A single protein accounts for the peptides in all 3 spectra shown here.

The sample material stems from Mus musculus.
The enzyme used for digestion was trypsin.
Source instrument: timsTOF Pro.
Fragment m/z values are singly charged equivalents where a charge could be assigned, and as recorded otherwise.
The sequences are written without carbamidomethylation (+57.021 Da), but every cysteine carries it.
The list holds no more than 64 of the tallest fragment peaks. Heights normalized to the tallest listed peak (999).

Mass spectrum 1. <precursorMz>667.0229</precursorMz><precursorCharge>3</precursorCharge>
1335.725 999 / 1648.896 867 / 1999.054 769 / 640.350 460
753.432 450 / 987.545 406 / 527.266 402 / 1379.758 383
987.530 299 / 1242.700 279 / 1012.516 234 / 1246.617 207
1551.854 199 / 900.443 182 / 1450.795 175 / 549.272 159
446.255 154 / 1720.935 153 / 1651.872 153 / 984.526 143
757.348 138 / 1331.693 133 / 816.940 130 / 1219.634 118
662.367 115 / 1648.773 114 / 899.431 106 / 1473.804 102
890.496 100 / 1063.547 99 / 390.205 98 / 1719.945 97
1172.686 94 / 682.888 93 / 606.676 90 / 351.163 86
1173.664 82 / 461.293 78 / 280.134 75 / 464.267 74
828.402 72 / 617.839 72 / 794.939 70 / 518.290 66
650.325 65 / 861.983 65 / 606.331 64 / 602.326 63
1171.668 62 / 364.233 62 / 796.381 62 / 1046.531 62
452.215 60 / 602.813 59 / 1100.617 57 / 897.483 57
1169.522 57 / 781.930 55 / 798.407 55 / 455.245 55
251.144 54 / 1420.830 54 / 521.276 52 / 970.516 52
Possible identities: {"(pyro)-QAPAPTAHAALPHLLHASGR": "99%"}
Peak annotations: y16 = 1648.896, precursor = 1999.054, y6 = 640.350, y7 = 753.432, y9 = 987.545, y5 = 527.266, y13 = 1379.758, y12 = 1242.700, b11 = 1012.516, b13 = 1246.617, y15 = 1551.854, y14 = 1450.795, b6 = 549.272, y17 M+1 = 1720.935, a11 = 984.526, b8 = 757.348, b10 = 899.431, y8 = 890.496, y4 = 390.205, y17 = 1719.945, b4 = 351.163, b3 = 280.134, b9 = 828.402, y18+++ = 606.331, y11 = 1171.668, internal-HLL = 364.233, y10 = 1100.617, y9-NH3 = 970.516

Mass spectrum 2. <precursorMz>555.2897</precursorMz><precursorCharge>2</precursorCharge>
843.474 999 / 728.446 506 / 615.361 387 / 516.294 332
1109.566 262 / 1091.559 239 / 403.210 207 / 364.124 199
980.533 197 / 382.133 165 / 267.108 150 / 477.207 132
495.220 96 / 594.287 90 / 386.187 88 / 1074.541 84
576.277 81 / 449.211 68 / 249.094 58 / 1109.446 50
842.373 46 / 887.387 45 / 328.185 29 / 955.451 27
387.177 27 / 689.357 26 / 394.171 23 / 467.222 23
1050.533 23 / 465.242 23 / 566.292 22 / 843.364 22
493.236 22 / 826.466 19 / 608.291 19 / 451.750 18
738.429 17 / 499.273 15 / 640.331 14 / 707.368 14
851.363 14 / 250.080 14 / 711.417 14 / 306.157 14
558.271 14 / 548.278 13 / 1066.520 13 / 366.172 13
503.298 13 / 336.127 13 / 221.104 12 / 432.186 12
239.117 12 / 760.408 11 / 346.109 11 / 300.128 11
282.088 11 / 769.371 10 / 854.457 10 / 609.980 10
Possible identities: {"EHDLVLPMR": "99%"}
Peak annotations: y7 = 843.474, y6 = 728.446, y5 = 615.361, y4 = 516.294, precursor = 1109.566, y3 = 403.210, b3-H2O = 364.124, y8 = 980.533, b3 = 382.133, b2 = 267.108, b4-H2O = 477.207, b4 = 495.220, b5 = 594.287, y3-NH3 = 386.187, b5-H2O = 576.277, b2-H2O = 249.094, internal-DLV = 328.185, b6-H2O = 689.357, a4 = 467.222, internal-HDLV = 465.242, a5 = 566.292, y4-NH3 = 499.273, b6 = 707.368, y6-NH3 = 711.417, y2 = 306.157, a2 = 239.117

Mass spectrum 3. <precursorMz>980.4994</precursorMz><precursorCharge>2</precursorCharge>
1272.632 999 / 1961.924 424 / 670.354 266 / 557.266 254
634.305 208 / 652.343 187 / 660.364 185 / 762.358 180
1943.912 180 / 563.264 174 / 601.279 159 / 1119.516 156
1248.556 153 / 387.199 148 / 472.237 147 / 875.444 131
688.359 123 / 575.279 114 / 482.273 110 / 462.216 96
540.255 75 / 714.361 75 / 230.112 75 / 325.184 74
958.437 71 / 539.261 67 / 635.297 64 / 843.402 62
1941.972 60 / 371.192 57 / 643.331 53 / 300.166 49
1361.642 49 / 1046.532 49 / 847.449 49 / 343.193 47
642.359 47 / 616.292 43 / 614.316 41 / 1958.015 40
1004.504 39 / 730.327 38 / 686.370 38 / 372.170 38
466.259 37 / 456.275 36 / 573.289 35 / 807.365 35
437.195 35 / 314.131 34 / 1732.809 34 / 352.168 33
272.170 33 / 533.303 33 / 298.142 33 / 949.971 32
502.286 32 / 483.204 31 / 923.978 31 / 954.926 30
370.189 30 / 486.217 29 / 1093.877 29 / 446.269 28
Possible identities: {"WLSTSIPEAQWQSSLAR": "99%"}
Peak annotations: y11 = 1272.632, b6-H2O = 670.354, b5-H2O = 557.266, a6 = 660.364, b3 = 387.199, b6 = 688.359, b5 = 575.279, b2 = 300.166, y9 = 1046.532, y7 = 847.449, a2 = 272.170, y5 = 533.303, y4 = 446.269

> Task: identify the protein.
Fatty acid synthase (Fasn, P19096).